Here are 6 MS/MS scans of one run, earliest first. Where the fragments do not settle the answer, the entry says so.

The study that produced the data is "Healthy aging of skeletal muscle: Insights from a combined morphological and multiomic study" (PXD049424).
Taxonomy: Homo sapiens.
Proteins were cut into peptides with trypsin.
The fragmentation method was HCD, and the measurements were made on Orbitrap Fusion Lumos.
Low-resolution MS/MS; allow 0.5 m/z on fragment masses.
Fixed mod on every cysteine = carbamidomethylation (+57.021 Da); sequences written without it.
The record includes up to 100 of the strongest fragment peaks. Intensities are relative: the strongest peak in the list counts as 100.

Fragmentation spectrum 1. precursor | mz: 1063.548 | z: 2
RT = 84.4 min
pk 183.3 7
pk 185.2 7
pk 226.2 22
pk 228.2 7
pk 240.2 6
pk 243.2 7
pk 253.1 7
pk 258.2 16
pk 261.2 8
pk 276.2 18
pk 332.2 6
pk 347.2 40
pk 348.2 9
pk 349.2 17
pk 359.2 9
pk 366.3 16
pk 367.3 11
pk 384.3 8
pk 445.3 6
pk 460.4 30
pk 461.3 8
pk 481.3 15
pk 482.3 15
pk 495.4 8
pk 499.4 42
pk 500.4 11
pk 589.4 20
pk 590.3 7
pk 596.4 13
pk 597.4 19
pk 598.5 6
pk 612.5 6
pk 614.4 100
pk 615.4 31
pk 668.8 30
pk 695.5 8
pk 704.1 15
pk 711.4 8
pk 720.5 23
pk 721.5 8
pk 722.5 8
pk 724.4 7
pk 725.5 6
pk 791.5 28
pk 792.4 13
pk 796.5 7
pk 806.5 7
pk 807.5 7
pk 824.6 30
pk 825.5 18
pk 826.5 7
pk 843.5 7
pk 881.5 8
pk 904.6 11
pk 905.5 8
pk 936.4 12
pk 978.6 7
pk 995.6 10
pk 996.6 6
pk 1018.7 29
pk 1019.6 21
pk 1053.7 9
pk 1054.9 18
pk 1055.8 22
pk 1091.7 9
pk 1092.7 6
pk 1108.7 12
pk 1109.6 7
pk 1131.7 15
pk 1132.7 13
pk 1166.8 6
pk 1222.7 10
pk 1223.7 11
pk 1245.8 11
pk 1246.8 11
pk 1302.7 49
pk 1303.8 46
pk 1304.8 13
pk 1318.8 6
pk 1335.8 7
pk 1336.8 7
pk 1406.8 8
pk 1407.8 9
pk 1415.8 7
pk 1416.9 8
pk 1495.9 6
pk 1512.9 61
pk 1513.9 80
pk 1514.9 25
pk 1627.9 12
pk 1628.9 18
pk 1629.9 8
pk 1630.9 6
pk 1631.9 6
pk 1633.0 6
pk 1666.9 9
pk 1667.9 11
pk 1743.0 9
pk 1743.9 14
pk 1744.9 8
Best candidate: [Formyl]-LNKDDPIGNINLAMEIAEK
Probability correct: 85%
Other contenders: other, probability 15%
Labelled peaks: 614.4 (b5); 1512.9 (y14); 1302.7 (y12); 1303.8 (y12 13C); 499.4 (b4); 347.2 (y3); 615.4 (b5 13C); 668.8 (b12(2+)); 824.6 (b7); 460.4 (y4); 1018.7 (y9); 791.5 (y7); 720.5 (y6); 1019.6 (y9 13C); 589.4 (y5); 597.4 (b5-NH3); 1054.9 (parent-H2O(2+)); 276.2 (y2); 825.5 (b7 13C); 258.2 (y2-H2O); 366.3 (b3-H2O); 704.1 (b13(2+)); 481.3 (b4-H2O); 1131.7 (y10); 792.4 (y7 13C); 1132.7 (y10 13C); 596.4 (b5-H2O); 1627.9 (y15); 936.4 (y17(2+)); 1108.7 (b10); 1245.8 (y11); 1667.9 (b15 13C); 904.6 (y8); 1246.8 (y11 13C); 500.4 (b4 13C); 995.6 (b9); 1222.7 (b11); 1666.9 (b15); 1743.0 (y16); 1091.7 (b10-NH3); 721.5 (y6 13C); 711.4 (b6); 461.3 (y4 13C); 384.3 (b3); 905.5 (y8 13C); 881.5 (b8); 1406.8 (b13); 806.5 (b7-H2O); 1109.6 (b10 13C); 1415.8 (y13); 590.3 (y5 13C); 796.5 (a7); 1335.8 (b12); 978.6 (b9-NH3); 228.2 (a2); 598.5 (b5-NH3 13C); 1092.7 (b10-NH3 13C); 996.6 (b9 13C); 1495.9 (y14-NH3); 1318.8 (b12-NH3)

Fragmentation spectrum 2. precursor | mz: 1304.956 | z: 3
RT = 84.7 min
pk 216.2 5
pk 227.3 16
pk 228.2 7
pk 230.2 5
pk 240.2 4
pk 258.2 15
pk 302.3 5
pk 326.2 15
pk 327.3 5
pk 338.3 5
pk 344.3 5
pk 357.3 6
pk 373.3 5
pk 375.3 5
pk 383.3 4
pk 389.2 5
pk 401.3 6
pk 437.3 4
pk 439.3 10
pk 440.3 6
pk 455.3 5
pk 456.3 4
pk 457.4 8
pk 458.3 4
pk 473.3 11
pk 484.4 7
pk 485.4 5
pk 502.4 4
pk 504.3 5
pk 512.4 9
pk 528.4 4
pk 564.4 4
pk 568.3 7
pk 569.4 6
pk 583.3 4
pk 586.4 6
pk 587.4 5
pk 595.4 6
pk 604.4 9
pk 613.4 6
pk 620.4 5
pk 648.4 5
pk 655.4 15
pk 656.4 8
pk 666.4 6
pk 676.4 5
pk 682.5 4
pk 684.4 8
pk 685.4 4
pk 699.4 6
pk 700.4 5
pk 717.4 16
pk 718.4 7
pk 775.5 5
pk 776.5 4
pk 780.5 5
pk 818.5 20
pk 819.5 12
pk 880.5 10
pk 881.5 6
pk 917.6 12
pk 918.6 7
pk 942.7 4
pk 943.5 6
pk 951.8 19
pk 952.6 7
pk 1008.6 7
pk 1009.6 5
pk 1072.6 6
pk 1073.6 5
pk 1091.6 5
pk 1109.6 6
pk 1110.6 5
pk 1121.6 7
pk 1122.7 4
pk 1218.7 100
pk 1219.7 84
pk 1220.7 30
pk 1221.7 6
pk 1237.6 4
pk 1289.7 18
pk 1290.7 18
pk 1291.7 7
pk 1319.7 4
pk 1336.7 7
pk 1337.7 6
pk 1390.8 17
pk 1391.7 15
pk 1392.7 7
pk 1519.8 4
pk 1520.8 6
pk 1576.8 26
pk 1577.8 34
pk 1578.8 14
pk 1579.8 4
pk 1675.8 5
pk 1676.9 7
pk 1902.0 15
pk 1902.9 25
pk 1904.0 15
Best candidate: no reliable match

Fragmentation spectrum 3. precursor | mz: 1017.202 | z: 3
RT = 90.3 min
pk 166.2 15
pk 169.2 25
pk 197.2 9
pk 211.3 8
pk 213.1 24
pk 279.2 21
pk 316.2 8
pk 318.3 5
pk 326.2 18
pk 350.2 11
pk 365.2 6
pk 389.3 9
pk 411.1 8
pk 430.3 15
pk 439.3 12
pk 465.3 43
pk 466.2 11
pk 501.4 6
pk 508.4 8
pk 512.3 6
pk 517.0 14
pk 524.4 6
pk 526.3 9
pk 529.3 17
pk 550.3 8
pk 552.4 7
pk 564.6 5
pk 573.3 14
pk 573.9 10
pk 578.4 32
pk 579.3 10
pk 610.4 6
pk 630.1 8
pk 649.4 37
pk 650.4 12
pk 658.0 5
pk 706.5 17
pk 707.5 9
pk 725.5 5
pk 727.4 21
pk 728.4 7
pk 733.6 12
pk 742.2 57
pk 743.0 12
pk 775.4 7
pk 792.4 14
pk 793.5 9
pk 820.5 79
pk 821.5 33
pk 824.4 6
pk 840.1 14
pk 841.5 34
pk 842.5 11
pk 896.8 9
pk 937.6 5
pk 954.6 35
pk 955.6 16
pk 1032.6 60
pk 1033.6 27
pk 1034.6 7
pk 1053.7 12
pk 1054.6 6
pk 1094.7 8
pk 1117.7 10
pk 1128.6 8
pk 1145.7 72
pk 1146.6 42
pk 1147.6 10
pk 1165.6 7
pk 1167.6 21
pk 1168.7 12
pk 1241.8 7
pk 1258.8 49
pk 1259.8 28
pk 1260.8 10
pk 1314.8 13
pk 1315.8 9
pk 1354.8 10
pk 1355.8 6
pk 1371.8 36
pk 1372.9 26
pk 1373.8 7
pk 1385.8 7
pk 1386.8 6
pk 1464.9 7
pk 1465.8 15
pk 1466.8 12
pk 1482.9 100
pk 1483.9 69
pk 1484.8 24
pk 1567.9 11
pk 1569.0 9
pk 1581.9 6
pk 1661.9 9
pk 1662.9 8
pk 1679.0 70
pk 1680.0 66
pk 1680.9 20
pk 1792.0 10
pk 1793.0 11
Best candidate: [Formyl]-HIADLAGNPDLILPVPAFNVINGGSHAGNK
Probability correct: 60%
Other contenders: other, probability 40%
Labelled peaks: 1482.9 (y15); 820.5 (b8); 1145.7 (b11); 1679.0 (y17); 1483.9 (y15 13C); 1680.0 (y17 13C); 1032.6 (b10); 742.2 (y15(2+)); 1258.8 (b12); 465.3 (b4); 1146.6 (b11 13C); 649.4 (b6); 1371.8 (b13); 954.6 (y10); 841.5 (y9); 821.5 (b8 13C); 578.4 (b5); 1259.8 (b12 13C); 1033.6 (b10 13C); 1372.9 (b13 13C); 279.2 (b2); 727.4 (y8); 1167.6 (y12); 706.5 (b7); 955.6 (y10 13C); 1465.8 (y15-NH3); 166.2 (b1); 792.4 (a8); 517.0 (b10(2+)); 573.3 (b11(2+)); 840.1 (y17(2+)); 1314.8 (y13); 1168.7 (y12 13C); 650.4 (b6 13C); 1466.8 (y15-NH3 13C); 1053.7 (y11); 466.2 (b4 13C); 842.5 (y9 13C); 350.2 (b3); 1793.0 (y18 13C); 1567.9 (b15); 1354.8 (b13-NH3); 1792.0 (y18); 1117.7 (a11); 579.3 (b5 13C); 1661.9 (y17-NH3); 1569.0 (b15 13C); 707.5 (b7 13C); 526.3 (y5); 896.8 (y18(2+)); 389.3 (y4); 1315.8 (y13 13C); 411.1 (b8(2+)); 1662.9 (y17-NH3 13C); 1128.6 (b11-NH3); 550.3 (a5); 1241.8 (b12-NH3); 1385.8 (y14); 1464.9 (y15-H2O); 728.4 (y8 13C); 1386.8 (y14 13C); 1581.9 (y16); 1054.6 (y11 13C); 1355.8 (b13-NH3 13C); 318.3 (y3); 937.6 (y10-NH3); 658.0 (y13(2+))

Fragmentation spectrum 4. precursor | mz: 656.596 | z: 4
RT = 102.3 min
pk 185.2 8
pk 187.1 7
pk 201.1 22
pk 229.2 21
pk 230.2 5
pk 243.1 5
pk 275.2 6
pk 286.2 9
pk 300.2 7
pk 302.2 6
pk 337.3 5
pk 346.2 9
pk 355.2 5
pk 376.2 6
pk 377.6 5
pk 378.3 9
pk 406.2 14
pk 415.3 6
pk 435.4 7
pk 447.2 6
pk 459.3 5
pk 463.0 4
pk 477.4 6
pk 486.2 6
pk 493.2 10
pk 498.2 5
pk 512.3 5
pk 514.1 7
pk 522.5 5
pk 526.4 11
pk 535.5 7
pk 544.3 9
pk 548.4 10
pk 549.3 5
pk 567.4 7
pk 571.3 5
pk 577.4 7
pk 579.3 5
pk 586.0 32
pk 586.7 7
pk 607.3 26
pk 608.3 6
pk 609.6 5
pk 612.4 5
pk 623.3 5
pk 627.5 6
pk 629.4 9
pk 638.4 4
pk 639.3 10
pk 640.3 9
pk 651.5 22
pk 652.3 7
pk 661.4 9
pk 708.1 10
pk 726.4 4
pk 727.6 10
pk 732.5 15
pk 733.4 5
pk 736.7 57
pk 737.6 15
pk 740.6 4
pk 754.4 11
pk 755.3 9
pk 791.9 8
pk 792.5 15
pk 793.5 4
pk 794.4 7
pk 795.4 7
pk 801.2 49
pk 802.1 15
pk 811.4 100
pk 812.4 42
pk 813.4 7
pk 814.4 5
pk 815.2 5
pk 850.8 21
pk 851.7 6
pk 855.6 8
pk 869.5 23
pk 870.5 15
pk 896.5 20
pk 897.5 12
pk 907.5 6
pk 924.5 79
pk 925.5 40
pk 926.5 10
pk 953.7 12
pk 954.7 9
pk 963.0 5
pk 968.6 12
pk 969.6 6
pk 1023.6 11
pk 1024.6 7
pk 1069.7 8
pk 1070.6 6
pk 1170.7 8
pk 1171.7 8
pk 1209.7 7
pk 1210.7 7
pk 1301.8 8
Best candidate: [Formyl]-VIHDNFGIVEGLMTTVHAITATQK
Probability correct: 85%
Other contenders: other, probability 15%
Labelled peaks: 811.4 (b7); 924.5 (b8); 736.7 (y14(2+)); 801.2 (y15(2+)); 812.4 (b7 13C); 925.5 (b8 13C); 586.0 (y11(2+)); 607.3 (b5); 869.5 (y8); 651.5 (y12(2+)); 850.8 (y16(2+)); 896.5 (a8); 870.5 (y8 13C); 732.5 (y7); 406.2 (b7(2+)); 968.6 (y9); 754.4 (b6); 1023.6 (b9); 708.1 (y13(2+)); 727.6 (b13(2+) or y14-H2O(2+)); 548.4 (y5); 493.2 (b4); 378.3 (b3); 661.4 (y6); 1170.7 (y11); 1301.8 (y12); 1069.7 (y10); 1171.7 (y11 13C); 794.4 (b7-NH3); 1209.7 (b11); 1024.6 (b9 13C); 376.2 (y3); 969.6 (y9 13C); 275.2 (y2); 608.3 (b5 13C); 1070.6 (y10 13C); 447.2 (y4); 512.3 (b9(2+)); 733.4 (y7 13C)

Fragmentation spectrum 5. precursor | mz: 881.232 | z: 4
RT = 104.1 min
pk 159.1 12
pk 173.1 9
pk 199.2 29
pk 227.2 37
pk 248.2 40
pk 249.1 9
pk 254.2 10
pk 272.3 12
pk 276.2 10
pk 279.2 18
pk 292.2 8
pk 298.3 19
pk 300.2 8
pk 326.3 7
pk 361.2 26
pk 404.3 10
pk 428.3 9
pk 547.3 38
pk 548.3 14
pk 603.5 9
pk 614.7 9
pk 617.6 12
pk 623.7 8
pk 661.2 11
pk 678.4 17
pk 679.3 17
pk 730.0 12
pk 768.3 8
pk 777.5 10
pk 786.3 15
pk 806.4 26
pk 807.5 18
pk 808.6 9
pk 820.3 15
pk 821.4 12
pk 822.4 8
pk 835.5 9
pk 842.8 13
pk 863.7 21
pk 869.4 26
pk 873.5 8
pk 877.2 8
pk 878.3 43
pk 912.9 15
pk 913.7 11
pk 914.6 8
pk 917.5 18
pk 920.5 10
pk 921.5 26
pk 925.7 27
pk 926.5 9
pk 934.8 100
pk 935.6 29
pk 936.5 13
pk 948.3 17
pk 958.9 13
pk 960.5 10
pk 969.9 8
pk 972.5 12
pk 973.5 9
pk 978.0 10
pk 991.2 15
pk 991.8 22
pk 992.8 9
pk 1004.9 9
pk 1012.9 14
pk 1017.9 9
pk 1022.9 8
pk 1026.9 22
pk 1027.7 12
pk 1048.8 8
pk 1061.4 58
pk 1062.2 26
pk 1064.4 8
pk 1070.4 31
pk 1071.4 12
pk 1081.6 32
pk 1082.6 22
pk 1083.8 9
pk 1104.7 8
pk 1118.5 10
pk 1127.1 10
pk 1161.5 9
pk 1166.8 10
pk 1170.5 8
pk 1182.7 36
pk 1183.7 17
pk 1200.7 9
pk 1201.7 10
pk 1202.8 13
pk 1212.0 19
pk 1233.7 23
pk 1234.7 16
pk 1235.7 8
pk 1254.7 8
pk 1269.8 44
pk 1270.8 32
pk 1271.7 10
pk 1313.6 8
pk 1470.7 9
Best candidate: IIAPPERKYSVWIGGSILASLSTFQQMWITK selected as M+1
Probability correct: 55%
Other contenders: IIAPPERKYSVWIGGSILASLSTFQQ[Deamidated]MWITK, probability 20%; IIAPPERKYSVWIGGSILASLSTFQ[Deamidated]QMWITK, probability 15%; other, probability 10%
Labelled peaks (first sequence): 934.8 (b17(2+)); 1061.4 (b20-H2O(2+)); 1269.8 (y10); 878.3 (b16(2+)); 248.2 (y2); 547.3 (y4); 227.2 (b2); 1182.7 (y9); 1270.8 (y10 13C); 1081.6 (y8); 1070.4 (b20(2+)); 199.2 (a2); 925.7 (b17-H2O(2+)); 806.4 (y6); 361.2 (y3); 1026.9 (b19(2+)); 1082.6 (y8 13C); 298.3 (b3); 917.5 (y7-NH3); 678.4 (y5); 991.2 (b18(2+)); 548.3 (y4 13C); 159.1 (immonium W); 777.5 (b7); 1127.1 (b21(2+)); 603.5 (b6-H2O); 1254.7 (b11); 1170.5 (b22(2+)); 1064.4 (y8-NH3)

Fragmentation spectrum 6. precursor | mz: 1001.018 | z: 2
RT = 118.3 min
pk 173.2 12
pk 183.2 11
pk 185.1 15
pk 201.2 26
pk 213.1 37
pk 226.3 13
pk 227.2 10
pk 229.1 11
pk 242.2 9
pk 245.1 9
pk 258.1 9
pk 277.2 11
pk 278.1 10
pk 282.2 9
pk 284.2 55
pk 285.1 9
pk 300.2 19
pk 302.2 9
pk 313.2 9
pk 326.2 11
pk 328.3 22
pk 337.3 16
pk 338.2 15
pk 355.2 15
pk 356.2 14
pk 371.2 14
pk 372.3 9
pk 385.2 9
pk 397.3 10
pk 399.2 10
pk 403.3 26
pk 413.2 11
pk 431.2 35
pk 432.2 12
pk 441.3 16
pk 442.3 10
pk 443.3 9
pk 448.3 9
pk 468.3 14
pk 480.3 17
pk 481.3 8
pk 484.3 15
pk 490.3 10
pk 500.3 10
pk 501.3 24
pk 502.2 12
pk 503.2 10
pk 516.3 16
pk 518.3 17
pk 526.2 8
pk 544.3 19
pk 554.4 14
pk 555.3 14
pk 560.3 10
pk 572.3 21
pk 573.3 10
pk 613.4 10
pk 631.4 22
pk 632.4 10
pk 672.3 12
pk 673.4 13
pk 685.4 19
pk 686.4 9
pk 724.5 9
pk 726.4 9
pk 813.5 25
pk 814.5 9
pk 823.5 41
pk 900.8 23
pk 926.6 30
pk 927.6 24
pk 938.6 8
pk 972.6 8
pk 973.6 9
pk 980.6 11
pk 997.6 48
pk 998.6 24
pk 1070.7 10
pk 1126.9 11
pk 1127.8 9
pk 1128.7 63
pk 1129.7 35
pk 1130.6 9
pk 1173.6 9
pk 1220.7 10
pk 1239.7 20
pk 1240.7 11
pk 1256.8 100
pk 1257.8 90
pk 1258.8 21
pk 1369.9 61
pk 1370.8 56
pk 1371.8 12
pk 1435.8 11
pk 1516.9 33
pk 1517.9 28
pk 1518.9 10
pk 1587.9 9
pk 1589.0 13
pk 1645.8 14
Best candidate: LSPDAFIQMALQLAYYR selected as M+1
Probability correct: 80%
Other contenders: LSPDAFIQ[Deamidated]MALQLAYYR, probability 5%; other, probability 15%
The extra dalton could be deamidation or an isotope peak.
Labelled peaks (first sequence): 1256.8 (y10); 1257.8 (y10 13C); 1128.7 (y9); 1369.9 (y11); 1370.8 (y11 13C); 997.6 (y8); 1129.7 (y9 13C); 1516.9 (y12); 926.6 (y7); 1517.9 (y12 13C); 201.2 (b2); 813.5 (y6); 998.6 (y8 13C); 501.3 (y3); 631.4 (b6); 572.3 (y4); 1239.7 (y10-NH3); 685.4 (y5); 338.2 (y2); 484.3 (b5); 555.3 (y4-NH3); 554.4 (y4-H2O); 173.2 (a2); 1240.7 (y10-NH3 13C); 183.2 (b2-H2O); 413.2 (b4); 980.6 (y8-NH3); 632.4 (b6 13C); 613.4 (b6-H2O); 573.3 (y4 13C); 686.4 (y5 13C); 814.5 (y6 13C); 1587.9 (y13); 385.2 (a4); 726.4 (b7-H2O)